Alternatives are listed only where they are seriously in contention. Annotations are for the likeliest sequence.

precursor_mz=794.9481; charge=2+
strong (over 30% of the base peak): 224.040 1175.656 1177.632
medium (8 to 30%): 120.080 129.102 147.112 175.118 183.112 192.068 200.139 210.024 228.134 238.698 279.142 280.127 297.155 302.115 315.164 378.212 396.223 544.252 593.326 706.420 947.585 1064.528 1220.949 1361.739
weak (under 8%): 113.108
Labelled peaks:
mz,ion
175.118,y1 +R
593.326,y5
706.420,y6 +L
1175.656,y11
1361.739,y13 +SV
228.134,b2 +QV
315.164,b3 +S
297.155,b3-H2O
396.223,b4-H2O
200.139,a2
Best match: QVSVPMAAVLAIYAR
Certainty: probable, 90%
Mods: none
Molecular formula: C72H121N19O19S
Theoretical neutral mass: 1587.8807 Da
Matched intensity: 50%
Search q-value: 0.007
Order not shown by the fragments: Q1-V2, P5-V9, A11-A14

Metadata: The proteins had been digested by trypsin. Acquisition instrument: Q Exactive HF.